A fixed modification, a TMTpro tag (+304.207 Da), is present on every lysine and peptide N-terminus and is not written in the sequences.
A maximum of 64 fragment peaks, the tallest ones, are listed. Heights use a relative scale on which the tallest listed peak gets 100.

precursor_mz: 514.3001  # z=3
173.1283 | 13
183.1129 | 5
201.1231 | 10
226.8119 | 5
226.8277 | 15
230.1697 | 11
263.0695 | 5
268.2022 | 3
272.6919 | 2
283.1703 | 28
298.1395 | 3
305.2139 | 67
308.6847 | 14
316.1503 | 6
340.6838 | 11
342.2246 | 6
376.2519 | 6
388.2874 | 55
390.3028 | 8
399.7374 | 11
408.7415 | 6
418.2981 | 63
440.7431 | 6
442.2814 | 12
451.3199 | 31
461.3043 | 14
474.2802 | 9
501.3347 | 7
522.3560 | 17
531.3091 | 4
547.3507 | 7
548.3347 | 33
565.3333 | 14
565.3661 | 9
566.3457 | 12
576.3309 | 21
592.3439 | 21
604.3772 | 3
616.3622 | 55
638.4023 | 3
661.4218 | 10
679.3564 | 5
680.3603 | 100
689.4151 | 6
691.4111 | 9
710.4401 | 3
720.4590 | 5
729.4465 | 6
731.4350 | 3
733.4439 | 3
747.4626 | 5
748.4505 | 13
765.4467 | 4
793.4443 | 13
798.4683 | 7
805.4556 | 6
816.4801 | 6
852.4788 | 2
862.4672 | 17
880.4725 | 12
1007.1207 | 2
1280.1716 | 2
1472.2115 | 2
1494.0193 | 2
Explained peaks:
* 298.1395 = internal SIN(-17.03)
* 305.2139 = whole tag
* 316.1503 = internal DLS
* 390.3028 = a1
* 418.2981 = b1
* 451.3199 = y1
* 501.3347 = b2-CH4SO
* 531.3091 = y2-NH3
* 548.3347 = y2
* 565.3333 = b2
* 616.3622 = b3-CH4SO
* 661.4218 = y3
* 680.3603 = b3
* 729.4465 = b4-CH4SO
* 748.4505 = y4
* 765.4467 = a4
* 793.4443 = b4
* 816.4801 = b5-CH4SO
* 852.4788 = a5
* 862.4672 = b5-H2O
* 880.4725 = b5
Best candidate: LM(+15.99)DLSIN(-17.03)K, probability 75%
Precursor neutral mass: 1539.878 Da

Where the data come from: Digestion of the proteins employed trypsin. These spectra were measured on Orbitrap Fusion Lumos.